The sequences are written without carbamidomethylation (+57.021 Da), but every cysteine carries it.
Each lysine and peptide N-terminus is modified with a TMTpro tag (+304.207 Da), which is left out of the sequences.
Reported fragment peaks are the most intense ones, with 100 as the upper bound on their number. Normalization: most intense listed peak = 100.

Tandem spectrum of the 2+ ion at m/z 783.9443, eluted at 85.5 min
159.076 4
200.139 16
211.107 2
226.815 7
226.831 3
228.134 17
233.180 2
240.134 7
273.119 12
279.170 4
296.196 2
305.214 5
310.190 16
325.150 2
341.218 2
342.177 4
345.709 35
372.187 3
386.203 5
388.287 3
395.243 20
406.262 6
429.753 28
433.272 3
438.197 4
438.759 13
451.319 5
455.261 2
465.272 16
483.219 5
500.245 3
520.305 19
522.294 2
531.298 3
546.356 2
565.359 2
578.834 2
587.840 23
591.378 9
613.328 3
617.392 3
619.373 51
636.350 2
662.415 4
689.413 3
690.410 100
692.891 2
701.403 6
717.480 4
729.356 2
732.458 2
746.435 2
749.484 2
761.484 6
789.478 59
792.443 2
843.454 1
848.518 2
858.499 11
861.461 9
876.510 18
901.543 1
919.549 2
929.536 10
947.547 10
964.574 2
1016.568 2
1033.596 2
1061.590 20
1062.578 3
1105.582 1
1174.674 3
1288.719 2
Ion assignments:
159.076  int. SA
200.139  int. NL-CO
228.134  int. NL
273.119  int. SAN
279.170  y2+
305.214  whole tag
341.218  int. LNL
342.177  int. NLN
372.187  int. VSAN
386.203  int. SANL
406.262  b1+
455.261  int. NLNL
520.305  b2+
591.378  a3+
619.373  b3+
662.415  a4+
690.410  b4+
761.484  a5+
789.478  b5+
848.518  a6+
858.499  b6-H2O+
876.510  b6+
919.549  a7+
929.536  b7-H2O+
947.547  b7+
1033.596  a8+
1061.590  b8+
1174.674  b9+
1288.719  b10+
Top hit: TNVAVSANLNLF [confident]
Elemental formula: C64[13C]7H116N16[15N]2O21 | Theoretical neutral mass: 1565.8738 Da | Precursor error: +0.2 ppm | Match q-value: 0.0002 | Protein: Uncharacterized protein (Bd2005, Q6MLK3) | Location: 314-325 | Protein's organism: Bdellovibrio bacteriovorus

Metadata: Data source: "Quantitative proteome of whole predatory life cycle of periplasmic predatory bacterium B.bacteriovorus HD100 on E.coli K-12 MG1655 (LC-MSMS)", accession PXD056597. The sample originates from Bdellovibrio bacteriovorus HD100. Experimental condition: strain: HD100 and K-12 MG1655; material: cell pellet; genotype: wild type; medium: Ca/HEPES buffer. Peptides were generated by digestion with trypsin. For these measurements the instrument was Orbitrap Fusion Lumos.